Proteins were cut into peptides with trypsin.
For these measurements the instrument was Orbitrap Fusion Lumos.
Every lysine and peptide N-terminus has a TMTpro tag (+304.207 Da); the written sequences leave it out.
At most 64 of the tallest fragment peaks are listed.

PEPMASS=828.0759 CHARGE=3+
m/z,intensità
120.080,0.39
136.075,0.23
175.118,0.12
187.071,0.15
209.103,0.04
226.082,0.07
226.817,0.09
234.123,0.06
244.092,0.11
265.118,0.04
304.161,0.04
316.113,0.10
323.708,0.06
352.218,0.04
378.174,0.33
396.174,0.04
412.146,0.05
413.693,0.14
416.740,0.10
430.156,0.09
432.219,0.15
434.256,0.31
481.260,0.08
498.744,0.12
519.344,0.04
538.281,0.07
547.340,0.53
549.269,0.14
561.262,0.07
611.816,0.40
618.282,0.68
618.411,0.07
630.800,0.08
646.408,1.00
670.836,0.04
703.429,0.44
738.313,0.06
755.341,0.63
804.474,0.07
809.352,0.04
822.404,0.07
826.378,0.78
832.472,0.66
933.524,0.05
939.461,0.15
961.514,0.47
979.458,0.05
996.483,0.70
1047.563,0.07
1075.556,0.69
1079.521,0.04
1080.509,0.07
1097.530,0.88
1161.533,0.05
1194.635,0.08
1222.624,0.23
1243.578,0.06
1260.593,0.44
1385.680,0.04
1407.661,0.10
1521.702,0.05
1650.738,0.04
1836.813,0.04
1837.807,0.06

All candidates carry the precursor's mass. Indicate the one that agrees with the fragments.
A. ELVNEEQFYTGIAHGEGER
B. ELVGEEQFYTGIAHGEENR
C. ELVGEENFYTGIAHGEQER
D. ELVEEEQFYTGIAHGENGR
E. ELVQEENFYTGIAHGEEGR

Candidate C, ELVGEENFYTGIAHGEQER. Matched b and y fragment ions: 8 for A, 11 for B, 29 for C, 5 for D and 7 for E.

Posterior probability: 99%
Matched peaks: y1 = 175.118, y2 = 304.161, y3 = 432.219, y4 = 561.262, y5 = 618.282, y6 = 755.341, y6²⁺ = 378.174, y7 = 826.378, y7²⁺ = 413.693, y8 = 939.461, y9 = 996.483, y9²⁺ = 498.744, y10 = 1097.530, y10²⁺ = 549.269, y11 = 1260.593, y11²⁺ = 630.800, y12 = 1407.661, y13 = 1521.702, y14 = 1650.738, y16 = 1836.813, b1 = 434.256, b2 = 547.340, b3 = 646.408, b4 = 703.429, b5 = 832.472, b6 = 961.514, b7 = 1075.556, b8 = 1222.624, b9 = 1385.680, y6-NH3 = 738.313, y7-NH3 = 809.352, y9-NH3 = 979.458, y10-H2O = 1079.521, y10-NH3 = 1080.509, a2 = 519.344, a3 = 618.411, a5 = 804.474, a6 = 933.524, a7 = 1047.563, a8 = 1194.635, p-NH3³⁺ = 822.404, internal GE = 187.071, internal AH = 209.103, internal EN-H2O = 226.082, internal EN = 244.092, internal YT = 265.118, internal GEE = 316.113, internal GEEN = 430.156, immonium F = 120.080, immonium Y = 136.075, y16 isotope = 1837.807